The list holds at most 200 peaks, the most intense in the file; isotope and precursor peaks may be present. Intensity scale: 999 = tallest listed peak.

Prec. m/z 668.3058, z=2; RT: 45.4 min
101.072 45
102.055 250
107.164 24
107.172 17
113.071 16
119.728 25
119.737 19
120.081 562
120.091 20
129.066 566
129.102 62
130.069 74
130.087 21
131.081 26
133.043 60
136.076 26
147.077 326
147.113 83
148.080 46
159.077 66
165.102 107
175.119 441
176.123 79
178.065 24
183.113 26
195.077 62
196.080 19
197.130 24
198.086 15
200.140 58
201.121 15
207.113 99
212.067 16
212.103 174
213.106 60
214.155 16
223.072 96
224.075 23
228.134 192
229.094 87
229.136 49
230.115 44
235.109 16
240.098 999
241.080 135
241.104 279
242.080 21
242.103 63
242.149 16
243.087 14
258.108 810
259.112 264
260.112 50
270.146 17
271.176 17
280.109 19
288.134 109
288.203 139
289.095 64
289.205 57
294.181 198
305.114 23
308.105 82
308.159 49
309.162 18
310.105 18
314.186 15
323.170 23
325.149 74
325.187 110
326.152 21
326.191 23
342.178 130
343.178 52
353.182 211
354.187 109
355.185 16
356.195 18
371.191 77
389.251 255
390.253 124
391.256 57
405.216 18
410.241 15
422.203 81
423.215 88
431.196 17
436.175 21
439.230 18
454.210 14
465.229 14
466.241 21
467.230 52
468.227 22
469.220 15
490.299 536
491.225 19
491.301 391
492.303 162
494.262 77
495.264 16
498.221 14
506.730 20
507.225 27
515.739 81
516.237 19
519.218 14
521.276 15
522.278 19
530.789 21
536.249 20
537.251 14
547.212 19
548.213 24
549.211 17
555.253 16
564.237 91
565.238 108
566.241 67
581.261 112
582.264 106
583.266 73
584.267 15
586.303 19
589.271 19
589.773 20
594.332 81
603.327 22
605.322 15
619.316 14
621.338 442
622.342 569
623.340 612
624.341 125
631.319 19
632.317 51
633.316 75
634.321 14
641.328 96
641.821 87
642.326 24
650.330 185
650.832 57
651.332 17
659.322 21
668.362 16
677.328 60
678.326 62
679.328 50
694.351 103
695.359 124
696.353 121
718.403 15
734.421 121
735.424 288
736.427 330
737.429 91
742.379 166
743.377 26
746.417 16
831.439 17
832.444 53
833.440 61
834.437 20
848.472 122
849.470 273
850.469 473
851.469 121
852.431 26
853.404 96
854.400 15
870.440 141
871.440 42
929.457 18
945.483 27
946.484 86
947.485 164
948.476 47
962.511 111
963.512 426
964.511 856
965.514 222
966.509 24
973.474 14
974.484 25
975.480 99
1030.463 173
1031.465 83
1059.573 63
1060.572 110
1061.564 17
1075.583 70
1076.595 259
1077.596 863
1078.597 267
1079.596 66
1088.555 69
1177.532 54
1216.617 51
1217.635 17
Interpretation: ASFC(+57.02)QTFAEFK (fairly high)
Modifications: carbamidomethylation on C4
Calculated monoisotopic mass: 1334.5965 Da
Bond coverage: 8 of 10
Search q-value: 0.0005
Protein match: Cytochrome c oxidase subunit 4 (PSYICH_LOCUS10883, A0A9P0D333)
Residues: 95-105
Species: Psylliodes chrysocephalus
Assigned peaks:
147.113	y1
294.181	y2
494.262	y4
641.328	y5
742.379	y6
870.440	y7
1030.463	y8
515.739	y8++
1177.532	y9
589.271	y9++
159.077	b2
129.102	y1-H2O
130.087	y1-NH3
405.216	y3-H2O
852.431	y7-H2O
853.404	y7-NH3
506.730	y8-H2O++
507.225	y8-NH3++
288.134	b3-H2O
131.081	a2
101.072	immonium Q
102.055	immonium E
120.081	immonium F
133.043	immonium C(cam)
495.264	y4 M+1
516.237	y8++ M+1
589.773	y9++ M+1
642.326	y5 M+1
743.377	y6 M+1
854.400	y7-NH3 M+1
871.440	y7 M+1
1031.465	y8 M+1
Another precursor seems to contribute: EQLNNLMTTLR (2+), giving y1 175.119, b2 258.108, y2 288.203, b3 371.191, y3 389.251, y4 490.299, y5 621.338, y6 734.421, y7 848.472, y8 962.511

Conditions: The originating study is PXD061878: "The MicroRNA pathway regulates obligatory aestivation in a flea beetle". Sample: Psylliodes chrysocephalus. Sample conditions: material: whole body, adult females (pool of 4). The protein sample was treated with trypsin for digestion. How were the spectra acquired? On Q Exactive, using HCD.